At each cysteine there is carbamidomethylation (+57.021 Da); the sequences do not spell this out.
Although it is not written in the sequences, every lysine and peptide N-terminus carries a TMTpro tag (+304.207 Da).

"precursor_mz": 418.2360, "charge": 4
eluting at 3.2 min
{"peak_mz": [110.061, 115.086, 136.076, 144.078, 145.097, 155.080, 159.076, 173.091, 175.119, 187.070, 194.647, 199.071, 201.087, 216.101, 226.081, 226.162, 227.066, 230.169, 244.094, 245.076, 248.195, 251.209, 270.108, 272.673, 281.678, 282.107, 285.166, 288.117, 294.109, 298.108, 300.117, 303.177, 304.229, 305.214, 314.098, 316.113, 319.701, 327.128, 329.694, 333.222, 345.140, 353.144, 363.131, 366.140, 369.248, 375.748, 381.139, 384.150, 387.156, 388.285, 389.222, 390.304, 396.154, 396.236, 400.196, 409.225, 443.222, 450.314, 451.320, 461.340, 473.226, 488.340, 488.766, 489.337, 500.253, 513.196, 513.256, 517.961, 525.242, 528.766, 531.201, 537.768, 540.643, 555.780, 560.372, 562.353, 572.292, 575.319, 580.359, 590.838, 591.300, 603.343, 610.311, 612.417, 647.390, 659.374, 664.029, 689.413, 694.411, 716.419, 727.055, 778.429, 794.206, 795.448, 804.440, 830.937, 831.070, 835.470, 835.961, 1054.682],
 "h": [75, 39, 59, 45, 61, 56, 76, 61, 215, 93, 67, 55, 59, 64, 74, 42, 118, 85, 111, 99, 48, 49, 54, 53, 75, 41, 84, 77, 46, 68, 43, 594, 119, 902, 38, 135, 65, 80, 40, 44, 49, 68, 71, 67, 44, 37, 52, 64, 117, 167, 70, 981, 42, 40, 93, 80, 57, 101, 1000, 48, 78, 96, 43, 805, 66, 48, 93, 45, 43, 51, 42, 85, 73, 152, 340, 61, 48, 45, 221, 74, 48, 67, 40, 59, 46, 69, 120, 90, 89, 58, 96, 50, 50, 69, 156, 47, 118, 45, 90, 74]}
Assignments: y1 at 451.320, a1 at 390.304, intact tag at 305.214, b2 at 489.337, b3 at 560.372, y2 at 580.359, b5 at 804.440, y7(2+) at 555.780, internal-AED at 316.113, b4 at 689.413, y3 at 694.411, internal-TNE-H2O at 327.128, internal-DAT at 288.117, y2-H2O(2+) at 281.678, y4-H2O(2+) at 389.222, y4 at 795.448, y2-H2O at 562.353, internal-DAT-H2O at 270.108, y4-NH3 at 778.429, internal-TNE at 345.140, y8(2+) at 591.300, a2 at 461.340, y1(2+) at 226.162
Ranking:
* LAAEDATNEK, 0.99
Chemical formula: C59[13C]14H122N14[15N]4O25
Precursor error: -1.8 ppm
Explained intensity: 49%
Bonds covered: 8 of 9
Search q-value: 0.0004
Protein's organism: Homo sapiens
Observed mass: 1668.915 Da

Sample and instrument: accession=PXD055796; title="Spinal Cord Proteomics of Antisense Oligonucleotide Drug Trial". The biological material was derived from Homo sapiens. Sample details: run type: fraction series; material: spinal cord tissue; extract: high-pH reversed-phase peptide fraction; fraction: 57. Protein digestion was performed with trypsin. How were the spectra acquired? On Orbitrap Astral, using HCD.